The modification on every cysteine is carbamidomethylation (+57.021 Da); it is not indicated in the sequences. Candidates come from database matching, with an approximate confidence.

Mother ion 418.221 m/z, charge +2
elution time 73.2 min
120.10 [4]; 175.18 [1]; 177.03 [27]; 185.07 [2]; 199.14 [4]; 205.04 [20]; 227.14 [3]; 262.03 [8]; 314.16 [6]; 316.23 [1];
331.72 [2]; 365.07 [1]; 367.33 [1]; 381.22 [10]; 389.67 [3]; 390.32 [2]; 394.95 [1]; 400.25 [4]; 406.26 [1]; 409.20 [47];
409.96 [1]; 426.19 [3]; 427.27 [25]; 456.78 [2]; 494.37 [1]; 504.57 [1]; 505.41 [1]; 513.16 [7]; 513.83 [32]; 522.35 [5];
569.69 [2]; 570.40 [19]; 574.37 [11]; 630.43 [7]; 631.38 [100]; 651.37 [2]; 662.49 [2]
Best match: GFGFIER[+10.0083] [almost certain]
Mods: a heavy SILAC label on R7
Monoisotopic mass: 834.4264 Da
Intensity explained: 57%
Taxon: Staphylococcus aureus
Precursor neutral mass: 834.427 Da
Residues whose order the peaks leave open: none
Peak identities: y5 at 631.38, a2 at 177.03, y3 at 427.27, b2 at 205.04, y4 at 574.37, b3 at 262.03, y2 at 314.16, b5 at 522.35, immonium F at 120.10, y6^2 at 389.67, y1 at 185.07, b6 at 651.37

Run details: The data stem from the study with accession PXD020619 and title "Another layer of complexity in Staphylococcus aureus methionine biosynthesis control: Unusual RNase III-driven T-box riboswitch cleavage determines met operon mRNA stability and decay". Biological source: Staphylococcus aureus subsp. aureus str. Newman. Proteins were digested with trypsin. Which fragmentation method? CID. Fragments were measured at unit resolution, so match them within 0.5 m/z.